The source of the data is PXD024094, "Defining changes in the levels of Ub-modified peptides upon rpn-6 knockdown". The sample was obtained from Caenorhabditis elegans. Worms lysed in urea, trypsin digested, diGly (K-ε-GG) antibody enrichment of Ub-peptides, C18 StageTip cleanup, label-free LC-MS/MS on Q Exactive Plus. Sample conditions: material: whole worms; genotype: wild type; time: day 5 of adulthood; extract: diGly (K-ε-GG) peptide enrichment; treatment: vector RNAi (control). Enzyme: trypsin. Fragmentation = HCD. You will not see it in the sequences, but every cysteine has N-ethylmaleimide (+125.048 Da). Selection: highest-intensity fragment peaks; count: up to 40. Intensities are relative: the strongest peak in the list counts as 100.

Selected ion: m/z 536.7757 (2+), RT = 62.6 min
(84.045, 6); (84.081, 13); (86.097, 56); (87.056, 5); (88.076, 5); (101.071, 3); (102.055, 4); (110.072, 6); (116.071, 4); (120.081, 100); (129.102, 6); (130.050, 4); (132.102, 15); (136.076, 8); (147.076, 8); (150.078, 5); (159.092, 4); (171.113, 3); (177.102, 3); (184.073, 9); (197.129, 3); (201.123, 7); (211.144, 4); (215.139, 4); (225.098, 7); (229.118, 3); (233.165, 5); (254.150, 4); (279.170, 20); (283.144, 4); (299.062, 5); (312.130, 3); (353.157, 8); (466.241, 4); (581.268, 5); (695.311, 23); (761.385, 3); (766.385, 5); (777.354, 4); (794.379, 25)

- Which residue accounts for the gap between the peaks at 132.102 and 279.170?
  The peaks are 147.068 apart, matching phenylalanine (F) with residue mass 147.068.

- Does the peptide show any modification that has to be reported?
  No, none.

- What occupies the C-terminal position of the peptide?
  L/I, leucine or isoleucine.

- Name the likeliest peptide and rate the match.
  #1 SHQLDNVFI | almost certain

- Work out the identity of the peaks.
  120.081 [Imm-F] | 86.097 [Imm-L/I] | 794.379 [b7] | 695.311 [b6] | 279.170 [y2] | 132.102 [y1] | 353.157 [b3] | 201.123 [LD-CO internal] | 225.098 [b2] | 110.072 [Imm-H] | 84.045 [Imm-Q-NH3] | 581.268 [b5] | 766.385 [a7] | 87.056 [Imm-N] | 777.354 [b7-NH3] | 466.241 [b4] | 101.071 [Imm-Q] | 229.118 [LD internal]

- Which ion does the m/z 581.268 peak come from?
  m/z 581.268 = b5; the first 5 residues (SHQLD), charge 1+.